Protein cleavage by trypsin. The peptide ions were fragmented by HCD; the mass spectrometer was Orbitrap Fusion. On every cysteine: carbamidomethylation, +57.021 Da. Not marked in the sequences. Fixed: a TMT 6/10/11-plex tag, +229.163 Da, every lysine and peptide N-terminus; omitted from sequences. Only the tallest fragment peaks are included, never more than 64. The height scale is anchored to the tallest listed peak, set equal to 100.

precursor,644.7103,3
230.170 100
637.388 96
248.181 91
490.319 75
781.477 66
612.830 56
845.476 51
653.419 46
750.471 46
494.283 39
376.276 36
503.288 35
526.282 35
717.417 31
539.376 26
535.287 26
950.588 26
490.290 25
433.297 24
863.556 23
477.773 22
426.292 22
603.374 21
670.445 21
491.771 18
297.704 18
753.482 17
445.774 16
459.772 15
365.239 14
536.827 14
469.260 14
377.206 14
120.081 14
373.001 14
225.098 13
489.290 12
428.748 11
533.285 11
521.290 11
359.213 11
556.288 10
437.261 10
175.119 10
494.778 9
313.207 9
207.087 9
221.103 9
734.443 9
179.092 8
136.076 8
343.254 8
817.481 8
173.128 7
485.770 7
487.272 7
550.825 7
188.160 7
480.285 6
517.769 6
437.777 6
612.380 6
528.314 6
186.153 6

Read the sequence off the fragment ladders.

For precursor m/z 644.7103 and charge 3+: neutral mass 1931.109 Da.

Start at 19.018 (water plus a proton) and follow the y series from the C-terminus:
y1 376.276: +357.258 = K(+229.16)
y2 433.297: +57.021 = G
y3 490.319: +57.022 = G
y4 637.388: +147.069 = F
y5 750.471: +113.083 = L/I
y6 863.556: +113.085 = L/I
y7 950.588: +87.032 = S
Between the last y ion and the whole peptide (MH+): 981.53 = a stretch of undetermined residues

The b-ion series, read from the N-terminus, with a start of 1.007 (one proton):
b1 377.206: +376.199 = M(+15.99) with the terminal +229.16
b2 490.290: +113.084 = L/I
b3 603.374: +113.084 = L/I
b4 717.417: +114.043 = N
b5 845.476: +128.059 = Q

The complement of y 950.588 lies 137.06 from b 845.476: H

The matching sequence is M[+15.9949]LLNQHSLLFGGK, which has a calculated mass of 1931.107 Da. The ladders do not distinguish L from I.

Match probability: 0.99
Ion assignments:
120.081  immonium F
230.170  cleaved tag
376.276  y1
377.206  b1
426.292  b2-CH4SO
433.297  y2
490.290  b2
490.319  y3
491.771  b6++
526.282  b7-H2O++
535.287  b7++
539.376  b3-CH4SO
603.374  b3
637.388  y4
653.419  b4-CH4SO
717.417  b4
750.471  y5
781.477  b5-CH4SO
817.481  a5
845.476  b5
863.556  y6
950.588  y7